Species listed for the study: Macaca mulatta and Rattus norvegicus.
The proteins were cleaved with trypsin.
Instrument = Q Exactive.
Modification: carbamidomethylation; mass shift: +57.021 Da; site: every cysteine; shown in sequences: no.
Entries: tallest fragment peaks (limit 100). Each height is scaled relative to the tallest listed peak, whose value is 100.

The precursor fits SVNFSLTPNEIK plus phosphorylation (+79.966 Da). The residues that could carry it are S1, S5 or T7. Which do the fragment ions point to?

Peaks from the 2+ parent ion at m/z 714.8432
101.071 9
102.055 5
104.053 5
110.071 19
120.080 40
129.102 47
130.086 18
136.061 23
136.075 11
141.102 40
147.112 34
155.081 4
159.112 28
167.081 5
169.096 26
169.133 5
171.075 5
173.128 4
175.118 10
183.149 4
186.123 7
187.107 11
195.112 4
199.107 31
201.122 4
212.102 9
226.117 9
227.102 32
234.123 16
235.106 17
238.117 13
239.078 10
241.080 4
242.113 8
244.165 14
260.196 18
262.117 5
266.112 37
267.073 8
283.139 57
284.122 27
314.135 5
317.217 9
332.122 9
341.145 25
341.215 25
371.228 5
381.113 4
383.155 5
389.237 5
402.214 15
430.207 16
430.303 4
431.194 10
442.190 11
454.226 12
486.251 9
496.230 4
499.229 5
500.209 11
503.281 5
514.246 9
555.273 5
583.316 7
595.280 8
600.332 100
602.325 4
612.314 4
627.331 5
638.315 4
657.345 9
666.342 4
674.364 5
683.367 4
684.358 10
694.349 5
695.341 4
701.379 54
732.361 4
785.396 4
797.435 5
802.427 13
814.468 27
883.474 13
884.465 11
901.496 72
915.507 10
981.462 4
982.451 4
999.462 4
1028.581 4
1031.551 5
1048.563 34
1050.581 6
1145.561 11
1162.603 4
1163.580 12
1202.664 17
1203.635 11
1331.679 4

Judged by b2 at 267.073, y8 at 901.496 and y9 at 1048.563, the fit is to S1 and not to S5. S1, not T7, is consistent with y6 at 701.379, y8 at 901.496 and y9 at 1048.563. So it is S1: S[Phospho]VNFSLTPNEIK.

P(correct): 99%
Peak labels: y5 (600.332), y8 (901.496), b3-H3PO4 (283.139), y6 (701.379), y1-H2O (129.102), F immonium (120.080), y9 (1048.563), y1 (147.112), internal TP (199.107), y7 (814.468), b2-H3PO4 (169.096), internal PNE (341.145), y2 (260.196), y1-NH3 (130.086), internal FS (235.106), internal NF-CO (234.123), b4-H3PO4 (430.207), internal PNEI (454.226), y8-NH3 (884.465), internal TPNE (442.190), y6-NH3 (684.358), a2 (239.078), internal PN (212.102), y4-NH3 (486.251), b2 (267.073), E immonium (102.055), internal NF (262.117), y7-NH3 (797.435), y3 (389.237), y3-H2O (371.228), y4 (503.281), b3 (381.113), internal SL-CO (173.128), y6-H2O (683.367), internal SL (201.122), y10 (1162.603)